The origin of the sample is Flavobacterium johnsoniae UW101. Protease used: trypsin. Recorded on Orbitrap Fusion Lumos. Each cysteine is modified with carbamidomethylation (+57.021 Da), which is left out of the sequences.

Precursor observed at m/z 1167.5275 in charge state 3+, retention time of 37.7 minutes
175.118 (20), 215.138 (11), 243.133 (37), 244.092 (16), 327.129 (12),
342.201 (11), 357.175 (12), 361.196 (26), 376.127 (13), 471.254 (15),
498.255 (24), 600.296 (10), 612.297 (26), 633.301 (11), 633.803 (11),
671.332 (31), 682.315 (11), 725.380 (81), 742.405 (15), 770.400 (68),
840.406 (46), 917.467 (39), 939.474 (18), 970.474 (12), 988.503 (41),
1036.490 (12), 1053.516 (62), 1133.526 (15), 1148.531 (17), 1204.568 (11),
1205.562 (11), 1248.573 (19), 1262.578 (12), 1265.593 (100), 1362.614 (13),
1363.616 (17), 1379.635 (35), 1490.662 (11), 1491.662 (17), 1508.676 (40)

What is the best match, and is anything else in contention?
KGGIDEAVFACNTCIDQIENPDNVDLNHWR
Probability correct: 99%

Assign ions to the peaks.
175.118 y1+ +R, 361.196 y2+ +W, 498.255 y3+ +H, 612.297 y4+ +N, 725.380 y5+ +L, 840.406 y6+ +D, 939.474 y7+ +V, 1053.516 y8+ +N, 1265.593 y10+ +PD, 633.301 y10++, 1379.635 y11+ +N, 1508.676 y12+ +E, 471.254 b5+, 600.296 b6+ +E, 671.332 b7+ +A, 770.400 b8+ +V, 917.467 b9+ +F, 988.503 b10+ +A, 1148.531 b11+ +C, 1262.578 b12+ +N, 1363.616 b13+ +T, 682.315 b13++, 1036.490 y8-NH3+, 1248.573 y10-NH3+, 1362.614 y11-NH3+, 1490.662 y12-H2O+, 1491.662 y12-NH3+, 742.405 a8+, 215.138 IE-CO internal, 243.133 IE internal, 244.092 DQ internal, 327.129 NPD internal, 357.175 IDQ internal, 376.127 CNT internal, 633.803 y10++ isotope

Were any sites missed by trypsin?
Total missed: 1 (after K1).

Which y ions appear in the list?
y1, y2, y3, y4, y5, y6, y7, y8, y10, y11 and y12.